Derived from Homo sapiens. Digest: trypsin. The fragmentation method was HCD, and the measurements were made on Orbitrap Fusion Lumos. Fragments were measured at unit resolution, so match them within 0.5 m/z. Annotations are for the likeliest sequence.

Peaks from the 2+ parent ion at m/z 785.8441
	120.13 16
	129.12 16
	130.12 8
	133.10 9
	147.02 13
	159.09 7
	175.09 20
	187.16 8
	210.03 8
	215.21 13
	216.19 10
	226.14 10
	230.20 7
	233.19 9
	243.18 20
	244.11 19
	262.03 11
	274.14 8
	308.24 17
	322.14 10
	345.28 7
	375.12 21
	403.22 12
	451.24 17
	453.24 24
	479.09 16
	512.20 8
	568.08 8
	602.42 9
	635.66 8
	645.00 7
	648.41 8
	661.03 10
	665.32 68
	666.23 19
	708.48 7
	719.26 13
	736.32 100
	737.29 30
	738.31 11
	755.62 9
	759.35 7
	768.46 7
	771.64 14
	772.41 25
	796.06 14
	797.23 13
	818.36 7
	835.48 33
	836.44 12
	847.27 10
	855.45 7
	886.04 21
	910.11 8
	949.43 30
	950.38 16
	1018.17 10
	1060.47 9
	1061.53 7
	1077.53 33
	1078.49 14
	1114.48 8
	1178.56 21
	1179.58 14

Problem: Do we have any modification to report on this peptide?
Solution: Yes; carbamidomethylation on C3.

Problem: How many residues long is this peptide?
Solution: It has 13 residues.

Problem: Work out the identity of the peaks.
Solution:
m/z 175.09: y1 +R
m/z 322.14: y2 +F
m/z 453.24: y3 +M
m/z 665.32: y5 +PD
m/z 736.32: y6 +A
m/z 835.48: y7 +V
m/z 949.43: y8 +N
m/z 1077.53: y9 +Q
m/z 1178.56: y10 +T
m/z 233.19: b2 +MT
m/z 1060.47: y9-NH3
m/z 375.12: b3-H2O
m/z 719.26: b6-NH3
m/z 120.13: imm F
m/z 666.23: y5 iso1
m/z 737.29: y6 iso1
m/z 836.44: y7 iso1
m/z 950.38: y8 iso1
m/z 1061.53: y9-NH3 iso1
m/z 1078.49: y9 iso1
m/z 1179.58: y10 iso1

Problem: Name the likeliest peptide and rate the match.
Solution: MTC(+57.02)TQNVAPDMFR
Match confidence: 0.99
Could also be: n/a

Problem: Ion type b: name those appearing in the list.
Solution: b2.

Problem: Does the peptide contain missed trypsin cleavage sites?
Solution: None present.

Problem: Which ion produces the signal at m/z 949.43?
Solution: Assignment for m/z 949.43: y8, i.e. the last 8 residues (NVAPDMFR), charge 1+.

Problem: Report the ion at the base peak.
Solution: It is y6 at m/z 736.32: the last 6 residues (APDMFR), charge 1+.